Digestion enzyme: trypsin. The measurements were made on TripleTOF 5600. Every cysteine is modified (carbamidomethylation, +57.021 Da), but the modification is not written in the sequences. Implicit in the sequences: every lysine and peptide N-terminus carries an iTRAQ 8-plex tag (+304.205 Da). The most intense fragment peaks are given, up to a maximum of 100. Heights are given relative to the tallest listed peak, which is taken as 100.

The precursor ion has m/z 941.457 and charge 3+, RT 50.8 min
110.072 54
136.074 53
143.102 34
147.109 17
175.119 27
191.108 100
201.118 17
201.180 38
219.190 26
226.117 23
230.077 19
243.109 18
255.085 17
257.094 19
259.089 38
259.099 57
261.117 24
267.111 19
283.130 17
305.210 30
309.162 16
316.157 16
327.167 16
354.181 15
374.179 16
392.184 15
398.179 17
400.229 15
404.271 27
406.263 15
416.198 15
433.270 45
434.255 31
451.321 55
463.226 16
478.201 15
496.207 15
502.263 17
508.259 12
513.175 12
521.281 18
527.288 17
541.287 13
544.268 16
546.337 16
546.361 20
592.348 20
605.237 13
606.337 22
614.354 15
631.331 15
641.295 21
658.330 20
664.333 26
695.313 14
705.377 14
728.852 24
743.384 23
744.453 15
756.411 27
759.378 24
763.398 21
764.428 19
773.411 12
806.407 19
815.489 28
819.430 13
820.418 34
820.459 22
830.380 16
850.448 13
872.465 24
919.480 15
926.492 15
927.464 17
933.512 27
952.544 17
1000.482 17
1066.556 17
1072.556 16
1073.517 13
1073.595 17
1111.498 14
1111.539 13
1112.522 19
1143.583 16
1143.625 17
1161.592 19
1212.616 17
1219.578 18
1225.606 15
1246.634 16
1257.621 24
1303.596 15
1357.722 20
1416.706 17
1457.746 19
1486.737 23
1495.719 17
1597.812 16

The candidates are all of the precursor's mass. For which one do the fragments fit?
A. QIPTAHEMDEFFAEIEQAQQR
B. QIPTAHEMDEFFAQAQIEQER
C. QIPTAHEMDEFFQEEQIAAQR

The answer is A. Number of matched b and y ions: 14 for A, 11 for B and 11 for C.

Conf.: 99%
Fragment matches: {"175.12": "y1", "502.26": "y4", "759.38": "y6", "872.47": "y7", "1072.56": "y9", "1495.72": "y12", "433.27": "b1", "546.36": "b2", "744.45": "b4", "815.49": "b5", "952.54": "b6", "1212.62": "b8", "664.33": "b9++", "728.85": "b10++", "110.07": "Imm-H", "305.21": "tag ion"}